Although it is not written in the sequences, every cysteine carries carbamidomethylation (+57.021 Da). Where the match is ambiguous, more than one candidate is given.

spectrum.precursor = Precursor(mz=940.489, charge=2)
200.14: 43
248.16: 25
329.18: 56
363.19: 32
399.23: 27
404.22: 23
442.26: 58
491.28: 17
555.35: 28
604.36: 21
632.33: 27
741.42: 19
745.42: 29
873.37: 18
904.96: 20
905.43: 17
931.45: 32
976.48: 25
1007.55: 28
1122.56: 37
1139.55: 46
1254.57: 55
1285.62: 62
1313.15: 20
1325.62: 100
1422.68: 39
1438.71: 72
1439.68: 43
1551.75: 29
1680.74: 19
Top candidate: AKEIIADYEQDLKDTK
Assignment confidence: 99%
Not ruled out: n/a
Theoretical neutral mass: 1878.9575 Da | Bond coverage: 12 of 15 | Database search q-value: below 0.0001 | Source protein: Iron hydroxamate-binding lipoprotein (BATR1942_19455, A0ABM5M3R6) | Measured neutral mass: 1878.963 Da | Stretches of unproven order: E9-D11, T15-K16
Fragment ions:
- y11, 1325.62
- y12, 1438.71
- b4, 442.26
- b3, 329.18
- y10, 1254.57
- y9, 1139.55
- b2, 200.14
- y3, 363.19
- b5, 555.35
- y2, 248.16
- y8, 976.48
- y5, 604.36
- y15^2+, 904.96
- b7, 741.42
- y4, 491.28
Another precursor seems to contribute: AKEEHYDYVILDTAGR (2+, m/z 940.46): y4 404.22, y6 632.33, y7 745.42, b7 873.37, y9 1007.55, y13 1551.75

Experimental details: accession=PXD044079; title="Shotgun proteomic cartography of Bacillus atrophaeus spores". organism=Bacillus atrophaeus ATCC 9372. Recorded for this sample: strain: ATCC 9372; material: spores; extract: SDS-PAGE single band, trypsin digest. Proteins were subjected to digestion with trypsin. Note that the instrument was Q Exactive HF.